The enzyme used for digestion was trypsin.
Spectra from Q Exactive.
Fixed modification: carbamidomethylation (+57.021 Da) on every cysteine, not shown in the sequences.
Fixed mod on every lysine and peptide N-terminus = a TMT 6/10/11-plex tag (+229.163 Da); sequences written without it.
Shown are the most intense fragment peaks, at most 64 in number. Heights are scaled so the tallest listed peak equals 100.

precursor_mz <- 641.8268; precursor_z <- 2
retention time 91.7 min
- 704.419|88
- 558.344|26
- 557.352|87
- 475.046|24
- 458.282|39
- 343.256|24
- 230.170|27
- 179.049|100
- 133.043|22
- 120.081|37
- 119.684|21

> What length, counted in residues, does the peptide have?
Length: 9 residues.

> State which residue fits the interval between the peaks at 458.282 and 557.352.
The spacing comes out at 99.070. That corresponds to valine (V), residue mass 99.068.

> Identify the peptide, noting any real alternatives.
LDVFTADLC - firm, 99%

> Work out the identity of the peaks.
- 179.049: y1
- 343.256: b1
- 458.282: b2
- 557.352: b3
- 704.419: b4
- 120.081: Imm-F
- 133.043: Imm-C(cam)
- 230.170: cleaved tag

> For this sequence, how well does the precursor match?
The error is -6.8 ppm, given a calculated m/z of 641.8312.

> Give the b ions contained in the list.
b1, b2, b3 and b4.